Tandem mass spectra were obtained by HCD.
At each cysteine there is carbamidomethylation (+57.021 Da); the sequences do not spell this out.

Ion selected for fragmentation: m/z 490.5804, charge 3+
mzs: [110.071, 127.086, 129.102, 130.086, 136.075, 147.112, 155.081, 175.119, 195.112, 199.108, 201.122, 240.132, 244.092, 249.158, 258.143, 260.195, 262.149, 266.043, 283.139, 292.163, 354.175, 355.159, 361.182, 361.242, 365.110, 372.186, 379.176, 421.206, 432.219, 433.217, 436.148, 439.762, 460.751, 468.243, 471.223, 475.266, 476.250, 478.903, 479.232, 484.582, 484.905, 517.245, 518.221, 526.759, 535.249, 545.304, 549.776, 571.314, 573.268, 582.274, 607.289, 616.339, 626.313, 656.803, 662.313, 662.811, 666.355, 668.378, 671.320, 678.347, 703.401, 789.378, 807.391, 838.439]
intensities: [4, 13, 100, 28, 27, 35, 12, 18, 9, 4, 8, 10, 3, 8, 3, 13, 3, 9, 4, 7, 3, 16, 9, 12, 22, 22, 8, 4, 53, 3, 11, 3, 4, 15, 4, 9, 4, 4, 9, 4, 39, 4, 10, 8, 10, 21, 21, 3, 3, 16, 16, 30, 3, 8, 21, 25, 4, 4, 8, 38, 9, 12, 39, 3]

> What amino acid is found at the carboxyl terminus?
It is lysine (K).

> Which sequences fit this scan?
1) KQDYKEGEMTLK (confidence 0.99)

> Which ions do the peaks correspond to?
147.112,y1
260.195,y2
361.242,y3
678.347,y6
807.391,y7
468.243,y8^2
549.776,y9^2
607.289,y10^2
671.320,y11^2
372.186,b3
535.249,b4
662.313,b11^2
129.102,y1-18
130.086,y1-17
789.378,y7-18
662.811,y11-17^2
240.132,b2-17
354.175,b3-18
355.159,b3-17
518.221,b4-17
484.582,precursor-18^3
484.905,precursor-17^3
244.092,QD internal
258.143,KE internal
292.163,YK internal
421.206,YKE internal
136.075,Imm-Y

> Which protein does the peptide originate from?
Proteasome subunit alpha type-4 (PSMA4, P25789), residues 176 to 187.

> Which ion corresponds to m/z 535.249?
m/z 535.249 represents b4, namely the first 4 residues (KQDY), charge 1+.